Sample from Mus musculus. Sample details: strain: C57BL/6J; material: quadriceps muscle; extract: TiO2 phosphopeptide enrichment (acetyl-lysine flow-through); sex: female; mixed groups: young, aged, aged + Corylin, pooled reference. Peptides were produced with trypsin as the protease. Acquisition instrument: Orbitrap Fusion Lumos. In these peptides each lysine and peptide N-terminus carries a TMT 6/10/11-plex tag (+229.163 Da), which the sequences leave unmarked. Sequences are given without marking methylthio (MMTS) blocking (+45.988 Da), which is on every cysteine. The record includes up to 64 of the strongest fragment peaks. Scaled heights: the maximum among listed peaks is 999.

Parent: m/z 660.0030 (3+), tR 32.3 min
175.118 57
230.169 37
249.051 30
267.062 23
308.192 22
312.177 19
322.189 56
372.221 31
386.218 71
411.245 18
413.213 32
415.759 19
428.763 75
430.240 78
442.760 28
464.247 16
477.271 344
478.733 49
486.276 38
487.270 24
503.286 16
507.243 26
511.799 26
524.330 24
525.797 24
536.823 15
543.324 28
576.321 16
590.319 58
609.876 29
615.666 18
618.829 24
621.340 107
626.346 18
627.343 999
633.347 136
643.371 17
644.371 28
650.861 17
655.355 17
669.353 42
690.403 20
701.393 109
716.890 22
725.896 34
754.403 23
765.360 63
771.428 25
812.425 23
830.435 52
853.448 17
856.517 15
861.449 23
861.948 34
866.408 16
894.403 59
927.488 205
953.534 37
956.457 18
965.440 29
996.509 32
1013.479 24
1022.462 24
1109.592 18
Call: RQEQLS[Phospho]PEGTLPASR
Estimated confidence: 99%
Calculated monoisotopic mass: 1976.9884 Da
Error: -0.6 ppm
Bonds covered: 10 of 14
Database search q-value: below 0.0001
Residues the ladder does not order: R1-E3, P12-S14
Identified fragments: 175.118 -> y1+ | 430.240 -> y4+ | 543.324 -> y5+ | 644.371 -> y6+ | 701.393 -> y7+ | 830.435 -> y8+ | 927.488 -> y9+ | 464.247 -> y9++ | 643.371 -> b3+ | 322.189 -> b3++ | 771.428 -> b4+ | 386.218 -> b4++ | 442.760 -> b5++ | 413.213 -> y4-NH3+ | 812.425 -> y8-H2O+ | 996.509 -> y10-H3PO4+ | 1109.592 -> y11-H3PO4+ | 626.346 -> b3-NH3+ | 754.403 -> b4-NH3+ | 953.534 -> b6-H3PO4+ | 477.271 -> b6-H3PO4++ | 525.797 -> b7-H3PO4++ | 590.319 -> b8-H3PO4++ | 618.829 -> b9-H3PO4++ | 669.353 -> b10-H3PO4++ | 725.896 -> b11-H3PO4++ | 853.448 -> b14-H3PO4++ | 627.343 -> parent-H3PO4+++ | 230.169 -> whole tag